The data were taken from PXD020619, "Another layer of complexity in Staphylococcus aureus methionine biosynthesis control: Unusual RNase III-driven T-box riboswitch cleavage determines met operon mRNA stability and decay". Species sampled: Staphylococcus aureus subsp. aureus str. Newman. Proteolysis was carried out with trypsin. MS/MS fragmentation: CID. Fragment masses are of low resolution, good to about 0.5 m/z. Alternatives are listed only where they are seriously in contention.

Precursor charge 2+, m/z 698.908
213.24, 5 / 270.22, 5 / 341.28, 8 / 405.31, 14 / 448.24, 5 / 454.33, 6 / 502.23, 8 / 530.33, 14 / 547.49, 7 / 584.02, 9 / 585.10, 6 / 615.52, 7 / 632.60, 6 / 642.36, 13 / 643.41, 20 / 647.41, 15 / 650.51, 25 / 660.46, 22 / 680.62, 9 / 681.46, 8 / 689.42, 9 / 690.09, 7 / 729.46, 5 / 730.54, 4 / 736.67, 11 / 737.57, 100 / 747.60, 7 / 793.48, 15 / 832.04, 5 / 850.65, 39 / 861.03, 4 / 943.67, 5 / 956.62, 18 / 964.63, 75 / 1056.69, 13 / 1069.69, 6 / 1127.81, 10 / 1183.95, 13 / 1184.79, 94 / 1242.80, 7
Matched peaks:
y2 +WK[+8.0142] 341.28
y3 +L 454.33
y5 +PV 650.51
y6 +S 737.57
y7 +I 850.65
y8 +N 964.63
y9 +Y 1127.81
y10 +G 1184.79
b2 +LV 213.24
b3 +G 270.22
b5 +YN 547.49
b6 +I 660.46
b7 +S 747.60
b9 +PV 943.67
b10 +L 1056.69
b11 +W 1242.80
y10-H2O++ 584.02
b5-NH3 530.33
b6-NH3 643.41
b7-H2O 729.46
a4 405.31
y11++ or b6-H2O 642.36
parent-H2O++ 690.09
Suggested sequence: LVGYNISPVLWK[+8.0142]
P(correct): 0.99
Chemical formula: C62[13C]6H105N13[15N]2O16; Matched intensity: 77%; Backbone bonds with an ion: 9 of 11; Observed mass: 1395.801 Da; Order not fixed by the main ion series: L1-V2, P8-V9